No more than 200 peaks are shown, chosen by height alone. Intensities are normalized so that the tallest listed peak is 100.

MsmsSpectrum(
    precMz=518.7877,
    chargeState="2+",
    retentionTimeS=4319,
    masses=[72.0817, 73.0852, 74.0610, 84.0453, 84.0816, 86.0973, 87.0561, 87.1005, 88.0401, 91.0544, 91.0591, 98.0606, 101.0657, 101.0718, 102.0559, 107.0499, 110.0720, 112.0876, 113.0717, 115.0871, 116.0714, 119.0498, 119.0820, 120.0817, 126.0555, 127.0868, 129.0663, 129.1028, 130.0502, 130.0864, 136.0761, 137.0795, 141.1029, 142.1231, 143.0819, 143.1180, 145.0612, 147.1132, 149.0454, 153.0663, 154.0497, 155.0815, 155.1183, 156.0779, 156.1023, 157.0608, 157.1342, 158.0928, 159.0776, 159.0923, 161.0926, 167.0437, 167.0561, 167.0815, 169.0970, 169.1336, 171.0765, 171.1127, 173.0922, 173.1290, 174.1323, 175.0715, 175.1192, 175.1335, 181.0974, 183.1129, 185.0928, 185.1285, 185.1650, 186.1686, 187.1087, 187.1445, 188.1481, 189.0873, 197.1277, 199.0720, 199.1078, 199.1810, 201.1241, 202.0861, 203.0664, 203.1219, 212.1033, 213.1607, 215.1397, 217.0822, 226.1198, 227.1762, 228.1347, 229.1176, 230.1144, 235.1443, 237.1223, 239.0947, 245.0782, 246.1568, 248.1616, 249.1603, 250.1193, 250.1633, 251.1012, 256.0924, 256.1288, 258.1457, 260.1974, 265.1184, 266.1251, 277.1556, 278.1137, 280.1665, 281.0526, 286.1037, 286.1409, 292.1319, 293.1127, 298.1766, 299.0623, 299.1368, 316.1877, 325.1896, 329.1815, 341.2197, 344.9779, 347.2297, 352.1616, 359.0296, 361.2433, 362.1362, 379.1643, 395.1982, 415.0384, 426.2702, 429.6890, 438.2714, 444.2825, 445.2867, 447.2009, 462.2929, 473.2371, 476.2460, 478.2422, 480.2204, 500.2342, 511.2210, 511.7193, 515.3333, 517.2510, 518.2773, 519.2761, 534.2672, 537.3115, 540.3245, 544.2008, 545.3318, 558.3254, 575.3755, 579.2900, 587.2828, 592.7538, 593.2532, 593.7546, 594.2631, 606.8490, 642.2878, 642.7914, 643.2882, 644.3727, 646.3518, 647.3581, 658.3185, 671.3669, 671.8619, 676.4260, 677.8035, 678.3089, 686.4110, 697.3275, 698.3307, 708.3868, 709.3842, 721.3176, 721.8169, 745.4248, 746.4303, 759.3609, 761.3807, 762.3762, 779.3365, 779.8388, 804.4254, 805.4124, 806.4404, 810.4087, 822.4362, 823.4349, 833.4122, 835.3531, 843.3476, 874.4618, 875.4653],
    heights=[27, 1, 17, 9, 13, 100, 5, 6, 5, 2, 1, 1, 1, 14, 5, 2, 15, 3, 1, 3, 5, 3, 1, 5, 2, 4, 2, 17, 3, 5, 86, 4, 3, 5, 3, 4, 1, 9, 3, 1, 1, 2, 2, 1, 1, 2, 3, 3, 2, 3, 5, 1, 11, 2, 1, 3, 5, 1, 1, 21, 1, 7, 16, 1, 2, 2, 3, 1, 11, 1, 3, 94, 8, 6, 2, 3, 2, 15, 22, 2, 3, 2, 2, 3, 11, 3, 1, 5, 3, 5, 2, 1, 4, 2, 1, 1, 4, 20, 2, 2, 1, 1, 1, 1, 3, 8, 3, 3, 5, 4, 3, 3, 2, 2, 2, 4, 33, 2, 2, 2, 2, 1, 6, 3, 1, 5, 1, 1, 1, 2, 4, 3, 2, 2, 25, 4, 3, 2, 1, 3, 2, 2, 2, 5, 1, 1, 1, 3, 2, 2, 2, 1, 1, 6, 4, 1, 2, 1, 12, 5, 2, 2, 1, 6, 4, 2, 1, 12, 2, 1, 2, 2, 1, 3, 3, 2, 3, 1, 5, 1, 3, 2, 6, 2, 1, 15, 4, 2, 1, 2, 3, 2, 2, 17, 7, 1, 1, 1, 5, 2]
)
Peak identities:
147.11: y1 +K
260.20: y2 +L
347.23: y3 +S
444.28: y4 +P
545.33: y5 +T
822.44: y7 +NY
215.14: b2 +TI
329.18: b3 +N
129.10: y1-H2O
130.09: y1-NH3
426.27: y4-H2O
804.43: y7-H2O
805.41: y7-NH3
197.13: b2-H2O
74.06: a1
187.14: a2
167.08: internal PS-H2O
171.11: internal TP-CO
173.13: internal SL-CO
181.10: internal TP-H2O
183.11: internal SL-H2O
185.09: internal PS
199.11: internal TP
201.12: internal SL
228.13: internal IN
237.12: internal YT-CO
250.12: internal NY-CO
265.12: internal YT
278.11: internal NY
280.17: internal PSL-H2O
286.14: internal TPS
298.18: internal PSL
379.16: internal NYT
84.08: K-NH3 immonium
86.10: L/I immonium
87.06: N immonium
136.08: Y immonium
87.10: L/I immonium isotope
137.08: Y immonium isotope
174.13: internal SL-CO isotope
188.15: a2 isotope
445.29: y4 isotope
823.43: y7 isotope
Candidate: TINYTPSLK
Probability correct: 98%
Precursor mass error: +0.8 ppm
Explained intensity: 49%
Cleavages seen: 7 of 8
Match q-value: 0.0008
Observed mass: 1035.561 Da
Cleavage: one end was not made by the enzyme

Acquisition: Proteins were proteolysed with trypsin. The measurements used Q Exactive HF as the mass spectrometer and HCD for fragmentation.